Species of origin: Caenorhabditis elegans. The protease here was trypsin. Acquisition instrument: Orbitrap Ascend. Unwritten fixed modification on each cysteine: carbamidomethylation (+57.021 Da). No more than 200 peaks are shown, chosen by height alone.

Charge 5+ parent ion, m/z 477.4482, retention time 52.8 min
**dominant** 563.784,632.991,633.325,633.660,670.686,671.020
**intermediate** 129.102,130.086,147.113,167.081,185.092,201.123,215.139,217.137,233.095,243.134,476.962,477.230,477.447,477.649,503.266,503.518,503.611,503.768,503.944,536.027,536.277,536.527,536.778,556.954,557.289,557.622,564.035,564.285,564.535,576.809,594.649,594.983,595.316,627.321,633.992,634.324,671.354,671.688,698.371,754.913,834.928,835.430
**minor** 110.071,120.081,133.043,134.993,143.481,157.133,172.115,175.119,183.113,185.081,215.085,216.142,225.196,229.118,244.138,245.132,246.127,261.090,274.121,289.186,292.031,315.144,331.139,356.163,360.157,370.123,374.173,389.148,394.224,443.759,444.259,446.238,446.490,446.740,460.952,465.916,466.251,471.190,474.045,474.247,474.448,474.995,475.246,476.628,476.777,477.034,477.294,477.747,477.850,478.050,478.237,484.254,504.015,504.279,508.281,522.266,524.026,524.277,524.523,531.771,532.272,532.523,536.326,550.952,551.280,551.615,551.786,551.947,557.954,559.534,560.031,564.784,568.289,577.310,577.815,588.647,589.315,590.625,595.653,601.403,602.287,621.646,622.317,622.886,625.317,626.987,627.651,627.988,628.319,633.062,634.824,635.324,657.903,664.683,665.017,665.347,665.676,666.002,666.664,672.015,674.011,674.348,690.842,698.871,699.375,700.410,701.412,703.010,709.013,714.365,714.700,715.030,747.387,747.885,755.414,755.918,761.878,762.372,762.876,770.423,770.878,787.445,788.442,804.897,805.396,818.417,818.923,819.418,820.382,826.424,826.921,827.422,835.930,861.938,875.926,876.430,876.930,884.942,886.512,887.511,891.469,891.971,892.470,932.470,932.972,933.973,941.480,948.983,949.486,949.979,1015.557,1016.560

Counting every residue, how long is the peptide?
A total of 20 residues.

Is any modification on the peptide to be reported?
No reportable modification.

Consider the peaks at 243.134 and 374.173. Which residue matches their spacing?
A residue mass of 131.040, that of methionine (M), matches the observed gap of 131.039.

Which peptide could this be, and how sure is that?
{"IEMLDLCLKDHEVNIRDAAK": "very strong"}

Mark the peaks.
110.07 is Imm-H, 129.10 is y(1)-H2O+, 130.09 is y(1)-NH3+, 133.04 is Imm-C(cam), 147.11 is y(1)+, 201.12 is y(2)-NH3+, 215.14 is a(2)+, 216.14 is a(2)+ M+1, 217.14 is int(ML-CO), 229.12 is int(LD), 233.10 is int(EM-CO), 243.13 is b(2)+, 244.14 is b(2)+ M+1, 245.13 is int(ML), 246.13 is int(LC-CO), 261.09 is int(EM), 274.12 is int(LC), 289.19 is y(3)+, 356.16 is b(3)-H2O+, 360.16 is int(MLD), 374.17 is b(3)+, 389.15 is int(DLC), 394.22 is y(7)++, 443.76 is y(8)++, 444.26 is y(8)++ M+1, 465.92 is y(12)+++, 466.25 is y(12)+++ M+1, 474.05 is p-NH3^5, 474.25 is p-NH3^5 M+1, 474.45 is p-NH3^5 M+2, 477.45 is p^5, 477.65 is p^5 M+1, 477.85 is p^5 M+2, 478.05 is p^5 M+3, 503.61 is y(13)+++, 503.94 is y(13)+++ M+1, 504.28 is y(13)+++ M+2, 508.28 is y(9)++, 556.95 is y(14)+++, 557.29 is y(14)+++ M+1, 557.62 is y(14)+++ M+2, 557.95 is y(14)+++ M+3, 576.81 is y(10)++, 577.31 is y(10)++ M+1, 577.82 is y(10)++ M+2, 594.65 is y(15)+++, 594.98 is y(15)+++ M+1, 595.32 is y(15)+++ M+2, 595.65 is y(15)+++ M+3, 602.29 is b(5)+, 625.32 is y(11)-H2O++, 632.99 is y(16)+++, 633.33 is y(16)+++ M+1, 633.66 is y(16)+++ M+2, 633.99 is y(16)+++ M+3, 670.69 is y(17)+++, 671.02 is y(17)+++ M+1, 671.35 is y(17)+++ M+2, 671.69 is y(17)+++ M+3, 698.37 is y(12)++, 698.87 is y(12)++ M+1, 699.38 is y(12)++ M+2, 714.37 is y(18)+++, 714.70 is y(18)+++ M+1, 715.03 is y(18)+++ M+2, 754.91 is y(13)++, 755.41 is y(13)++ M+1, 755.92 is y(13)++ M+2, 770.42 is y(7)-NH3+, 787.45 is y(7)+, 788.44 is y(7)+ M+1, 834.93 is y(14)++, 835.43 is y(14)++ M+1, 835.93 is y(14)++ M+2, 886.51 is y(8)+, 887.51 is y(8)+ M+1, 891.47 is y(15)++, 891.97 is y(15)++ M+1, 892.47 is y(15)++ M+2, 948.98 is y(16)++, 949.49 is y(16)++ M+1, 949.98 is y(16)++ M+2, 1015.56 is y(9)+, 1016.56 is y(9)+ M+1

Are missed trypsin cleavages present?
Yes: after K9 and R16 (2 in all).

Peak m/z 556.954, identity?
The ion at m/z 556.954 is y(14)+++, corresponding to the last 14 residues (CLKDHEVNIRDAAK), charge 3+.

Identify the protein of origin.
Condensin complex subunit capg-1 (capg-1, G5EFJ4), residues 341 to 360.

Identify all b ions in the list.
b2, b3 and b5.